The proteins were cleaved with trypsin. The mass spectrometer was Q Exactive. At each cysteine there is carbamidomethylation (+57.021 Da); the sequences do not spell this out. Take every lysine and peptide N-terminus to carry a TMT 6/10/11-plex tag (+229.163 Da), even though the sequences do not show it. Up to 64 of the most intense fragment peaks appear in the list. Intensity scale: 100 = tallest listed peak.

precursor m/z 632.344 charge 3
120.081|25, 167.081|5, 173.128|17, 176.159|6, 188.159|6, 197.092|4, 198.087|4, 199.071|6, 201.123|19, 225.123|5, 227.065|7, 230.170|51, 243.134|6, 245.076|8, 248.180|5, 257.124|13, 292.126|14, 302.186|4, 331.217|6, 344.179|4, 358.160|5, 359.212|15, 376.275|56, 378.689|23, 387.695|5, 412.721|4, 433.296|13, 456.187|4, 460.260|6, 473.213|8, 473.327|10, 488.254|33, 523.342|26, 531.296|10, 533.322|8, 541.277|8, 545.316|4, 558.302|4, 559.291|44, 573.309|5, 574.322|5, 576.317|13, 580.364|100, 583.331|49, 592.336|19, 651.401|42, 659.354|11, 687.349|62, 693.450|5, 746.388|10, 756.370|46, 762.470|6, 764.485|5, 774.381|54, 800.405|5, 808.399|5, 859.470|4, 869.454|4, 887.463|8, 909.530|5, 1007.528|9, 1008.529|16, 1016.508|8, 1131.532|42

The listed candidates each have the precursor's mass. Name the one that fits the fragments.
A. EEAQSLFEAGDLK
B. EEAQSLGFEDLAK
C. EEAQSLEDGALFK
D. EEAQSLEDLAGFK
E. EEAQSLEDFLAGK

D: EEAQSLEDLAGFK.

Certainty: 99%
Labelled peaks: 580.364: y3, 687.349: b4, 376.275: y1, 774.381: b5, 230.170: cleaved tag, 756.370: b5-H2O, 559.291: b3, 1131.532: b8, 651.401: y4, 488.254: b2, 523.342: y2, 120.081: imm. F, 201.123: int(SL), 173.128: int(SL-CO), 359.212: b1, 659.354: a4, 746.388: a5, 531.296: a3, 1016.508: b7, 887.463: b6, 541.277: b3-H2O, 245.076: int(ED), 227.065: int(ED-H2O), 331.217: a1, 460.260: a2, 243.134: int(LE), 764.485: y5, 358.160: int(LED), 225.123: int(LE-H2O), 869.454: b6-H2O, 859.470: a6